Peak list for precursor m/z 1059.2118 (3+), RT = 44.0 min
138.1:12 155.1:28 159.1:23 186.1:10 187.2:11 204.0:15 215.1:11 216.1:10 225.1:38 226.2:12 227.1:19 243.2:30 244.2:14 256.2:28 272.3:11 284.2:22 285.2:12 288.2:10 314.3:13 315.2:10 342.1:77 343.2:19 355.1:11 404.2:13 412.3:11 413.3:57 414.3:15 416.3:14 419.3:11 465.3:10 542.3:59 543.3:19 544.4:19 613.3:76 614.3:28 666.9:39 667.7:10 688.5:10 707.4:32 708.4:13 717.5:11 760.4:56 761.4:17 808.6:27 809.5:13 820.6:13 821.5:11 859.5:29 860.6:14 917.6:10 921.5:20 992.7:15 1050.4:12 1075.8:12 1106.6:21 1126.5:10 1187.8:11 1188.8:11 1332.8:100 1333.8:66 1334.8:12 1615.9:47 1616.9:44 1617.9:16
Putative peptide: (carb)-SLVAEAFVSQIAATEPWPENATLYQQLR
Confidence in the match: 85%
Not ruled out: -
Theoretical neutral mass: 3174.5986 Da | Cleavages seen: 11 of 27 | From protein: Metaxin-2 (Mtx2, O88441) | Protein positions: 2-29 | Protein's organism: Mus musculus
Ion assignments:
138.1 12 n/a
155.1 28 n/a
159.1 23 imm. W
186.1 10 n/a
187.2 11 n/a
204.0 15 n/a
215.1 11 n/a
216.1 10 n/a
225.1 38 n/a
226.2 12 n/a
227.1 19 n/a
243.2 30 n/a
244.2 14 n/a
256.2 28 n/a
272.3 11 b5²⁺
284.2 22 n/a
285.2 12 n/a
288.2 10 y2
314.3 13 n/a
315.2 10 n/a
342.1 77 n/a
343.2 19 n/a
355.1 11 n/a
404.2 13 n/a
412.3 11 n/a
413.3 57 n/a
414.3 15 n/a
416.3 14 y3
419.3 11 n/a
465.3 10 n/a
542.3 59 n/a
543.3 19 n/a
544.4 19 y4
613.3 76 n/a
614.3 28 n/a
666.9 39 y11²⁺
667.7 10 n/a
688.5 10 n/a
707.4 32 y5
708.4 13 y5 isotope
717.5 11 n/a
760.4 56 n/a
761.4 17 n/a
808.6 27 y13²⁺
809.5 13 n/a
820.6 13 y6
821.5 11 n/a
859.5 29 n/a
860.6 14 n/a
917.6 10 n/a
921.5 20 y7
992.7 15 y8
1050.4 12 n/a
1075.8 12 n/a
1106.6 21 y9
1126.5 10 n/a
1187.8 11 n/a
1188.8 11 n/a
1332.8 100 y11
1333.8 66 y11 isotope
1334.8 12 n/a
1615.9 47 y13
1616.9 44 y13 isotope
1617.9 16 n/a

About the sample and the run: Sample organism: Mus musculus. Conditions of this sample: strain: C57BL/6J; material: sciatic nerve myelin fraction (pooled nerves); extract: myelin isolated by sucrose gradient ultracentrifugation. Proteins were digested with trypsin. Run on Orbitrap Fusion Lumos, fragmented with HCD. MS2 resolution: low (0.5 m/z tolerance).